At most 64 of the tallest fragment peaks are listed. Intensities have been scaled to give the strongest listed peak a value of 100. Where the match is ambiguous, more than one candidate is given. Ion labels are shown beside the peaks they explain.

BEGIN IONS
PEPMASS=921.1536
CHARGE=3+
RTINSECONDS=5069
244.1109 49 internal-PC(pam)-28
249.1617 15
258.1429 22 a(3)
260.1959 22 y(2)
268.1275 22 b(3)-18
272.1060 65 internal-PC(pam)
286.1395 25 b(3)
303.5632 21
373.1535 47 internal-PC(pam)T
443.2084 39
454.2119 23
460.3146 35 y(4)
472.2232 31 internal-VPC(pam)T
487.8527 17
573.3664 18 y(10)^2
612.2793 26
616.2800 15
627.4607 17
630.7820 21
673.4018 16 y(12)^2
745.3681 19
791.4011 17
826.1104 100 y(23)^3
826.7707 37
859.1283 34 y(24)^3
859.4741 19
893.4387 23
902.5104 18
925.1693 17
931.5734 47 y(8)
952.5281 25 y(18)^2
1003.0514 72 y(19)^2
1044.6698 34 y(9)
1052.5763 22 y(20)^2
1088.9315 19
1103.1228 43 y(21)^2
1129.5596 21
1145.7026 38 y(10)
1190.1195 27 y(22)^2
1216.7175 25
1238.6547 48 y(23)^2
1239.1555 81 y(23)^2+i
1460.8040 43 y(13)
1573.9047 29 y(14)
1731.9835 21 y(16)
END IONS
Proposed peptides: {"GEVPC(pam)TVTTASALDEATLTELKTVLK": "99%"}
Modifications: propionamide on C5 | Formula: C119H205N29O43S | Precursor error: -2.8 ppm | Matched intensity: 71% | Cleavages seen: 16 of 25 | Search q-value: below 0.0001 | From protein: ATP synthase peripheral stalk subunit OSCP, mitochondrial (ATP5PO, P13621) | Residues: 137-162 | Species: Bos taurus | Neutral mass: 2760.439 Da | Stretches of unproven order: G1-E2, T9-A10, S11-A12, E15-A16, T19-K22, T23-V24, L25-K26

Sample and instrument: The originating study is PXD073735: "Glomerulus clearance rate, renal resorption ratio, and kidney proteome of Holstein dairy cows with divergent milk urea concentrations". Sample source (organism): Bos taurus. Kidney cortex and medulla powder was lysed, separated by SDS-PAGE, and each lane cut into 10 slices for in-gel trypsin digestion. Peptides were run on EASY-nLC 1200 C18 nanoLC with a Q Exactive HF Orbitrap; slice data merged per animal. Sample details: strain: German Holstein; material: kidney cortex and medulla; medium: total mixed ration, 15% crude protein. The protein sample was treated with trypsin for digestion. MS used: Q Exactive HF.